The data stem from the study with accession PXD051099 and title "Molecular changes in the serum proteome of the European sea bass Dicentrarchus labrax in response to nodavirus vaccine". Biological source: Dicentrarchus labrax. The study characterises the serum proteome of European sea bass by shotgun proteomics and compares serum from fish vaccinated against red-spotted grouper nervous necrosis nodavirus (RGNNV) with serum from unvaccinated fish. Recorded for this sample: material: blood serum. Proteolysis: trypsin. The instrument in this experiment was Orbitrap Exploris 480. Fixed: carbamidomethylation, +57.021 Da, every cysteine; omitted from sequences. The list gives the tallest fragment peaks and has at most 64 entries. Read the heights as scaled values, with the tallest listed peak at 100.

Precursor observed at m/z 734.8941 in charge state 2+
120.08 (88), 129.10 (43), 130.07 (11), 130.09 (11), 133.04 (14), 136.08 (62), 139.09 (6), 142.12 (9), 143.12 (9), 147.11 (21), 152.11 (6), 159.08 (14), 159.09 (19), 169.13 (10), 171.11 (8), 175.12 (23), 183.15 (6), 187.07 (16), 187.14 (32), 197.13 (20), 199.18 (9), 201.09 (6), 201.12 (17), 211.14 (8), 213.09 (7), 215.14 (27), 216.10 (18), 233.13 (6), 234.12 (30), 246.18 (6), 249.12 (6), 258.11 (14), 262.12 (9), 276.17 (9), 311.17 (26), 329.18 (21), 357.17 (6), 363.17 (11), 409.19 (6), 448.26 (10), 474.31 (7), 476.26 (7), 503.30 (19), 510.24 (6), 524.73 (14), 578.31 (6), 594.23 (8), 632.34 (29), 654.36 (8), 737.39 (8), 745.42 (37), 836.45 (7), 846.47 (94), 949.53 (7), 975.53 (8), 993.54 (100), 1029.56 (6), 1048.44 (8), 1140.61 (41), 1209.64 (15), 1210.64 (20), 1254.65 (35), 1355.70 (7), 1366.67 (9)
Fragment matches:
175.12	y1+
276.17	y2+
503.30	y4+
632.34	y5+
745.42	y6+
846.47	y7+
993.54	y8+
1140.61	y9+
1254.65	y10+
1355.70	y11+
215.14	b2+
329.18	b3+
476.26	b4+
975.53	y8-H2O+
197.13	b2-H2O+
311.17	b3-H2O+
187.14	a2+
448.26	a4+
216.10	int. TN
234.12	int. NF-CO
249.12	int. FT
262.12	int. NF
363.17	int. TNF
409.19	int. NFF
120.08	imm(F)
Ranked matches:
#1 LTNFFTLENITR (prob. 0.99)
PTMs: none
Matched intensity: 60%
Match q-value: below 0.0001
Residues whose order the peaks leave open: N9-I10